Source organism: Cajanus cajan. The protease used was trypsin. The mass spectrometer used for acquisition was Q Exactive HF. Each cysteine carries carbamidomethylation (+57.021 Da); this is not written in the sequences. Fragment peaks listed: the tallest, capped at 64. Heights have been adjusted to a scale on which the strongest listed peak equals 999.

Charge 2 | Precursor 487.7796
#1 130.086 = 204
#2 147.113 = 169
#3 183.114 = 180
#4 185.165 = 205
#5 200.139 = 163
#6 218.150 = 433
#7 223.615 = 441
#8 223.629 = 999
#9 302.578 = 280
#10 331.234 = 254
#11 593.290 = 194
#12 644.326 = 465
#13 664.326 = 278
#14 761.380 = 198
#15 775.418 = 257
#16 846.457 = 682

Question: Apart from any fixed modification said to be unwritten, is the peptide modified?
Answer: The answer is no.

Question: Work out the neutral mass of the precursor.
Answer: M = (m/z − 1.00728) × 2 = 973.545 Da.

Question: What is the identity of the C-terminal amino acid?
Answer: K, that is, lysine.

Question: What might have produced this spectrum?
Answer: {"KAESEVLAK": "99%"}

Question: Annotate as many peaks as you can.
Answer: 130.09 (y1-NH3), 147.11 (y1), 183.11 (b2-NH3), 200.14 (b2), 218.15 (y2), 331.23 (y3), 644.33 (b6), 775.42 (y7), 846.46 (y8)